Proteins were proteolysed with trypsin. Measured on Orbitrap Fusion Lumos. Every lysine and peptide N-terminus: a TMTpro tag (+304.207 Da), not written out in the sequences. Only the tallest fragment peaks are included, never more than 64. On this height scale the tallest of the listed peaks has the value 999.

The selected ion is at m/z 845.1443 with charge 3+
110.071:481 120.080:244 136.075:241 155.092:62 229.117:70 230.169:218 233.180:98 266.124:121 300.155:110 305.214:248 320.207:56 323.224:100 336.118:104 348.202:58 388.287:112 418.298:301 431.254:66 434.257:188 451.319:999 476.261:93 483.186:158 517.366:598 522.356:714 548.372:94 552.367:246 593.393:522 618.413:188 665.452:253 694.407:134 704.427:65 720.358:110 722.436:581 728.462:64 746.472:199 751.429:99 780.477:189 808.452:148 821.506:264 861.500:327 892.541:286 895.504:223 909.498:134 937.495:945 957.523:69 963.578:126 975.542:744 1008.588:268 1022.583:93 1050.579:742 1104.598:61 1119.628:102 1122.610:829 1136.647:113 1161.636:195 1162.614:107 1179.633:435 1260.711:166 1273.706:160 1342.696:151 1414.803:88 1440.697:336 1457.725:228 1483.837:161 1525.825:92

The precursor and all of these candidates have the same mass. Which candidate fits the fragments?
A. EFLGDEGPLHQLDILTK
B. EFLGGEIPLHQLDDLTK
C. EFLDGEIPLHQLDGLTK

EFLGGEIPLHQLDDLTK, listed as B. How many b and y ions match? 7 for A, 17 for B and 6 for C.

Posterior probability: 99%
Peaks accounted for: H immonium = 110.071 | F immonium = 120.080 | int. GEI = 300.155 | tag ion = 305.214 | int. PLH = 348.202 | b1 = 434.257 | y1 = 451.319 | int. PLHQ = 476.261 | y2 = 552.367 | y3 = 665.452 | b3 = 694.407 | b4 = 751.429 | y4 = 780.477 | b5 = 808.452 | y5 = 895.504 | a6 = 909.498 | b6 = 937.495 | y6 = 1008.588 | a7 = 1022.583 | b7 = 1050.579 | y7-NH3 = 1119.628 | y7 = 1136.647 | b9 = 1260.711 | y8 = 1273.706 | y10 = 1483.837 | b11 = 1525.825